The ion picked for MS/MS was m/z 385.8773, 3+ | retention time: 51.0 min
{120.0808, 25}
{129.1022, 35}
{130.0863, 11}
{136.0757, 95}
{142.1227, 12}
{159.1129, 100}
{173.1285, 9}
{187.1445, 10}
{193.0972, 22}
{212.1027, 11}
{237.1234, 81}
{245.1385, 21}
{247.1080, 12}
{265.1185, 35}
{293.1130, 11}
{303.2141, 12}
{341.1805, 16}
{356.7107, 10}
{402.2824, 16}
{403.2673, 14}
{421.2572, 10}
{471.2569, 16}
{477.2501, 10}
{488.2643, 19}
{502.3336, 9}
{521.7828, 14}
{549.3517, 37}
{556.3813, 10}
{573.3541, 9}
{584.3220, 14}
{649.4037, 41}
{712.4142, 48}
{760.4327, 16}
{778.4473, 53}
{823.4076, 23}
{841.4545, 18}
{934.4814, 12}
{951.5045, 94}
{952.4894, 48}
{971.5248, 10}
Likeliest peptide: SVQEYFVRK
Conf.: secure
Molecular formula: C53H82N14O15
Bond coverage: 5 of 8
Taxon: Homo sapiens
Assigned peaks:
120.0808  F immonium
129.1022  y1-H2O
130.0863  y1-NH3
136.0757  Y immonium
159.1129  a2
265.1185  EY-CO internal
293.1130  EY internal
303.2141  y2
356.7107  y5^2
402.2824  y3
549.3517  y4
712.4142  y5
841.4545  y6
951.5045  y7-H2O
952.4894  y7-NH3

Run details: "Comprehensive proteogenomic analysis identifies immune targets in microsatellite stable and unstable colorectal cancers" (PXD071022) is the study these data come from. The sample under study is from Homo sapiens. The sample: material: primary tumor tissue (colon); clinical group: gastrointestinal stromal tumor; extract: HLA class I peptides (W6/32 immunoprecipitation). No protease step here; the peptides were measured undigested. Acquisition was done on Orbitrap Ascend.